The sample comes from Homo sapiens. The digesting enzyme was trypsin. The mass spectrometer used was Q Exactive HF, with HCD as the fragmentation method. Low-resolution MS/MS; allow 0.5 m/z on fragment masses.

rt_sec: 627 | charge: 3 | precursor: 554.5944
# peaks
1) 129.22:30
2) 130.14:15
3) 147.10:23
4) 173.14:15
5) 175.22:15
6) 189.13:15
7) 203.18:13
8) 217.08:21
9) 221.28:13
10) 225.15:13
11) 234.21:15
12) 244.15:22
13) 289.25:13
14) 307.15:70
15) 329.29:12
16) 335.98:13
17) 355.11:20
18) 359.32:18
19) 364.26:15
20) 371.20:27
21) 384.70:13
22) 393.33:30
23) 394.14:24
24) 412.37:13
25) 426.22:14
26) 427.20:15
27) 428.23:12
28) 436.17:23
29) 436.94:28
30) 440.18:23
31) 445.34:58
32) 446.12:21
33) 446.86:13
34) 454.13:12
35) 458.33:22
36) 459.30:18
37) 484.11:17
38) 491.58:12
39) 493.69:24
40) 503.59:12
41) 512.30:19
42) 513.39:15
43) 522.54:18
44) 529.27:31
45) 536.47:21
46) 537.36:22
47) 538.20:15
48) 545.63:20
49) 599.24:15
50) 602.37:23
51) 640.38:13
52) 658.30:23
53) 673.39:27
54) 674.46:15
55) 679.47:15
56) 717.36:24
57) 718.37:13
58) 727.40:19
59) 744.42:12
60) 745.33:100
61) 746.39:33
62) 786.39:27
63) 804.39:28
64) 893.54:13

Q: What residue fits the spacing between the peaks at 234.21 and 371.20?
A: The peaks are 136.99 apart, matching histidine (H) with residue mass 137.06.

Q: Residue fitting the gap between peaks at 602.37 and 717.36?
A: The separation is 114.99, consistent with aspartate (D) at residue mass 115.03.

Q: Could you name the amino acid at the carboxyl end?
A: Lysine, i.e. K.

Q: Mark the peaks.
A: y1+ (147.10); y2+ (234.21); y3+ (371.20); y4+ (458.33); y5+ (529.27); y6+ (658.30); y7+ (745.33); b2+ (244.15); b5+ (602.37); b6+ (717.36); b6++ (359.32); b7+ (804.39); y2-NH3+ (217.08); y4-H2O+ (440.18); y5-NH3+ (512.30); b6+ isotope (718.37); y7+ isotope (746.39)

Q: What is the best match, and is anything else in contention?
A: SRKDDDSLSEASHSK (confident)

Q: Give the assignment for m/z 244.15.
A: What appears at m/z 244.15 is b2+, namely the first 2 residues (SR), charge 1+.

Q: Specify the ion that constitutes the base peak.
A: m/z: 745.33 | Ion: y7+ | Description: the last 7 residues (SEASHSK), charge 1+

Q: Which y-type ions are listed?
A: y1, y2, y3, y4, y5, y6 and y7.

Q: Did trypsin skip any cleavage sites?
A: 2 missed: after R2 and K3.